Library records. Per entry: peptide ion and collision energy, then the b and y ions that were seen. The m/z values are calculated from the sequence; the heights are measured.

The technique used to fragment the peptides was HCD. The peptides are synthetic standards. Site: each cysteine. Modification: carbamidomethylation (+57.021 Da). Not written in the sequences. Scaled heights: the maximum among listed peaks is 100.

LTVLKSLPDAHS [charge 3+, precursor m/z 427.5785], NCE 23
• 106.0499: 4.00 "y1"
• 215.1390: 31.01 "b2"
• 243.1088: 4.00 "y2"
• 263.6164: 29.00 "y5^2+"
• 314.1459: 11.00 "y3"
• 314.2074: 3.00 "b3"
• 378.2549: 2.00 "b7^2+"
• 427.2915: 1.00 "b4"
• 427.7220: 20.00 "y8^2+"
• 429.1729: 4.00 "y4"
• 484.2640: 24.00 "y9^2+"
• 526.2256: 39.99 "y5"
• 533.7982: 100.00 "y10^2+"
• 555.3865: 1.00 "b5"
• 584.3220: 85.01 "y11^2+"
• 639.3097: 3.00 "y6"
• 642.4185: 7.00 "b6"
• 726.3417: 12.00 "y7"
• 755.5026: 3.00 "b7"
• 854.4366: 5.00 "y8"

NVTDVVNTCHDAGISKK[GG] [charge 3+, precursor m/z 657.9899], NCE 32
• 214.1186: 40.99 "b2"
• 261.1557: 2.00 "y1"
• 315.1663: 10.00 "b3"
• 389.2507: 13.00 "y2"
• 430.1932: 7.00 "b4"
• 476.2827: 31.01 "y3"
• 485.2592: 7.00 "y8^2+"
• 529.2617: 6.00 "b5"
• 565.2746: 6.00 "y9^2+"
• 589.3668: 5.00 "y4"
• 615.7984: 14.00 "y10^2+"
• 646.3882: 16.00 "y5"
• 672.8199: 42.99 "y11^2+"
• 717.4254: 24.00 "y6"
• 722.3541: 48.00 "y12^2+"
• 771.8883: 28.00 "y13^2+"
• 829.4017: 31.01 "y14^2+"
• 832.4523: 22.00 "y7"
• 879.9256: 100.00 "y15^2+"
• 969.5112: 18.99 "y8"
• 1129.5419: 16.00 "y9"
• 1230.5896: 14.00 "y10"
• 1344.6324: 22.00 "y11"
• 1443.7009: 6.00 "y12"

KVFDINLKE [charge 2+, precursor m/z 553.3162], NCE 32
• 148.0604: 13.64 "y1"
• 228.1707: 22.72 "b2"
• 276.1554: 77.30 "y2"
• 375.2391: 13.64 "b3"
• 389.2395: 22.72 "y3"
• 503.2824: 27.28 "y4"
• 616.3665: 27.28 "y5"
• 717.3930: 36.38 "b6"
• 731.3934: 27.28 "y6"
• 830.4771: 50.00 "b7"
• 878.4618: 100.00 "y7"
• 977.5302: 40.93 "y8"

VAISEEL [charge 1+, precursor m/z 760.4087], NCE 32
• 132.1019: 26.25 "y1"
• 171.1128: 100.00 "b2"
• 261.1445: 57.52 "y2"
• 284.1969: 66.26 "b3"
• 371.2289: 39.99 "b4"
• 390.1871: 20.00 "y3"
• 477.2191: 20.00 "y4"
• 500.2715: 30.00 "b5"
• 629.3141: 16.25 "b6"